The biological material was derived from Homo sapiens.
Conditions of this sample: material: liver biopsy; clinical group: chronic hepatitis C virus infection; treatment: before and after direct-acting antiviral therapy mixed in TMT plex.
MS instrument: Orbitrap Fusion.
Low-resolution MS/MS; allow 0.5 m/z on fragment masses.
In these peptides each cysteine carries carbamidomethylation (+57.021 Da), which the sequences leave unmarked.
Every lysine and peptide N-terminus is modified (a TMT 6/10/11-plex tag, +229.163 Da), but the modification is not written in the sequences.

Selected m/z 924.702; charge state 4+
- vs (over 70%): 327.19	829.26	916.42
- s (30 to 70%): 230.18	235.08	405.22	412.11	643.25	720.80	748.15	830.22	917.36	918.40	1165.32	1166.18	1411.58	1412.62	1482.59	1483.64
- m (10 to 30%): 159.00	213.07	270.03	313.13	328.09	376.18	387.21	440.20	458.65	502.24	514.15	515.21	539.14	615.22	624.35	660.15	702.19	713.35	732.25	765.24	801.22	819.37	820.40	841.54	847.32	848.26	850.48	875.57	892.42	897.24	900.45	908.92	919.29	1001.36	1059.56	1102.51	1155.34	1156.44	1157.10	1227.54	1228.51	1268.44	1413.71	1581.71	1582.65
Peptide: S[+79.9663]M[+15.9949]VWPGDGLVPDTAEPHVAPSPTLPSTEDVIR
Conf.: 99%
Competing matches: nothing close
Modifications: phosphorylation on S1 and oxidation on M2
Explained intensity: 49%
Organism: Homo sapiens
Assigned peaks: 387.21 = y3 | 502.24 = y4 | 732.25 = y6 | 819.37 = y7 | 916.42 = y8 | 458.65 = y8++ | 1227.54 = y11 | 1411.58 = y13 | 1581.71 = y15 | 908.92 = y17++ | 1165.32 = y22++ | 643.25 = b3 | 829.26 = b4 | 1155.34 = b8 | 1268.44 = b9 | 270.03 = y2-H2O | 615.22 = a3 | 801.22 = a4 or y7-H2O | 1482.59 = y14 or b26++ | 900.45 = p-H3PO4++++ | 159.00 = immonium W | 830.22 = b4 13C | 917.36 = y8 13C | 1156.44 = b8 13C | 1228.51 = y11 13C | 1412.62 = y13 13C